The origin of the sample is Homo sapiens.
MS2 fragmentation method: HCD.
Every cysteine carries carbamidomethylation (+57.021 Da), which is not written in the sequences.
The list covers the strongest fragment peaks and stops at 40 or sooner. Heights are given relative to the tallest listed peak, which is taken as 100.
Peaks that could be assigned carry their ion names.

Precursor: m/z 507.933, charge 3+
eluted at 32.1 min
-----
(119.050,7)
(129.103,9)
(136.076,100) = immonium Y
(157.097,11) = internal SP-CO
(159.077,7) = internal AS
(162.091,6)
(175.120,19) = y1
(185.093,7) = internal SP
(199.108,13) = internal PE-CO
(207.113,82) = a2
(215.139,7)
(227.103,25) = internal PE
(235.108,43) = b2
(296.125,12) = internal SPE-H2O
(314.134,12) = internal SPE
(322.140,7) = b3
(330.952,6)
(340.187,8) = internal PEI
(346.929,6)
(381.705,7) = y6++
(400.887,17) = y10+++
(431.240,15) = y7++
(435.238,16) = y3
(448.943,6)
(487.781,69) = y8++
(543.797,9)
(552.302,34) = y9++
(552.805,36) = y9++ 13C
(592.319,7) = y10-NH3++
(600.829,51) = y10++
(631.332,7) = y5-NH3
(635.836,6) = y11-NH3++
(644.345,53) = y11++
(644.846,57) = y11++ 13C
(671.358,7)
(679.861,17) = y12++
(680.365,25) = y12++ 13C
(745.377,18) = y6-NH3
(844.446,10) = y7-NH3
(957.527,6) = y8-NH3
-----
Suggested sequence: YASPEIVNGRPYR (prob. 99%)
Elemental formula: C68H104N20O20
Intensity explained: 93%
Bond coverage: 9 of 12
Protein match: NUAK family SNF1-like kinase 1 (NUAK1, O60285)
Location: 218-230
Protein's organism: Homo sapiens
Precursor neutral mass: 1520.777 Da
Stretches of unproven order: N8-R10, P11-Y12